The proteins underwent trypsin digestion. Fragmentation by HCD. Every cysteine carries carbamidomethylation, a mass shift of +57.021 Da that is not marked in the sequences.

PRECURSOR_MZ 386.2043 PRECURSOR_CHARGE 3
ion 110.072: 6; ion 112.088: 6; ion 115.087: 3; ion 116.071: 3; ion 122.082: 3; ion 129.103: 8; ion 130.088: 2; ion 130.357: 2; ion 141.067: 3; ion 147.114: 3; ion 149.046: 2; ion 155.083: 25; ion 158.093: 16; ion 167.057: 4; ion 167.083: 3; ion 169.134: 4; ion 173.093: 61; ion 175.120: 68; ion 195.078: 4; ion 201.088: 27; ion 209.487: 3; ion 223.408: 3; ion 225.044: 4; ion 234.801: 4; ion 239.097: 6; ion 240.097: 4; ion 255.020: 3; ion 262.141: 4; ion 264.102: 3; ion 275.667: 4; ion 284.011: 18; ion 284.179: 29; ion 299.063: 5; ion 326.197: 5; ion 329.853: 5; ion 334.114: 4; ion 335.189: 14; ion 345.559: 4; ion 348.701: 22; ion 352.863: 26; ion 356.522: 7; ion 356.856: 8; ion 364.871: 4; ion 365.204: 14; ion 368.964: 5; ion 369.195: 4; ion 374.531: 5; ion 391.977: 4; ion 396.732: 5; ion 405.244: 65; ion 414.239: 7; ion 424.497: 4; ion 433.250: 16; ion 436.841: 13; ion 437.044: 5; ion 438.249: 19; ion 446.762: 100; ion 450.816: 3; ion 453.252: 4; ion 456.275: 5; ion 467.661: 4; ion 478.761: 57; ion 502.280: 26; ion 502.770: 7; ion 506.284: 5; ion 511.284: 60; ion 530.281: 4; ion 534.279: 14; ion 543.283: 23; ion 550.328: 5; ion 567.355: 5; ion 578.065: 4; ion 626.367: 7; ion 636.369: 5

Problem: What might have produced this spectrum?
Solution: AEM[+15.9949]LEHVRR (0.99)

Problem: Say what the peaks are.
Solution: y1 = 175.120; y4 = 567.355; y4 2+ = 284.179; y5 2+ = 348.701; y6 2+ = 405.244; y7 2+ = 478.761; y8 2+ = 543.283; b2 = 201.088; y1-NH3 = 158.093; y4-NH3 = 550.328; y4-NH3 2+ = 275.667; y6-NH3 2+ = 396.732; y7-CH4SO 2+ = 446.762; y8-CH4SO 2+ = 511.284; y8-H2O 2+ = 534.279; a2 = 173.093; precursor-CH4SO 3+ = 364.871; Imm-H = 110.072; Imm-R-NH3 = 112.088

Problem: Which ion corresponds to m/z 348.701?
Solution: Ion: y5 2+. m/z: 348.701. Corresponds to the last 5 residues (EHVRR), charge 2+.

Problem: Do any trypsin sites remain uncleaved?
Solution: Uncut after R8; total 1.